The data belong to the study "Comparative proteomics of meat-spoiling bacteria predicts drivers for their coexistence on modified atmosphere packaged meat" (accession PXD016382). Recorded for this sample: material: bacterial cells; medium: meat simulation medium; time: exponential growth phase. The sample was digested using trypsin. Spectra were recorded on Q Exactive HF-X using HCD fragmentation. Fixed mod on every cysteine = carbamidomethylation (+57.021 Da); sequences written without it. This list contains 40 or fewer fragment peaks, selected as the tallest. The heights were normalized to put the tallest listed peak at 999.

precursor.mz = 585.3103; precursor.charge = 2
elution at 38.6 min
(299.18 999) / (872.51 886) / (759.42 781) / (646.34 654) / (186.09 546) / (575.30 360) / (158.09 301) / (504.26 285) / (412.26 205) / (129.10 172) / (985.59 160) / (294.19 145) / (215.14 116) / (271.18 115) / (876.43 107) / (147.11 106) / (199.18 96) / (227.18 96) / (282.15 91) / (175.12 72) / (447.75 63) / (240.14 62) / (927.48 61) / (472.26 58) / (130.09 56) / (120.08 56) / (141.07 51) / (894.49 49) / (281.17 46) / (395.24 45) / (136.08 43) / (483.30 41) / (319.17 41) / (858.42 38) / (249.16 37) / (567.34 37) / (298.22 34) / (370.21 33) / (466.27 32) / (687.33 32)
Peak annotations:
| m/z | ion |
|---|---|
| 147.11 | y1 +K |
| 294.19 | y2 +F |
| 927.48 | y7 |
| 876.43 | b7 |
| 130.09 | y1-NH3 |
| 858.42 | b7-H2O |
| 215.14 | a2 |
| 120.08 | immonium F |
Top candidate: EITNRFDFK
Reliability: 0.90
Close rivals: n/a
Mods: none
Calculated monoisotopic mass: 1168.5877 Da
Precursor mass error: +15.7 ppm
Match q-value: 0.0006
Observed mass: 1168.606 Da
Order not shown by the fragments: E1-I2, T3-D7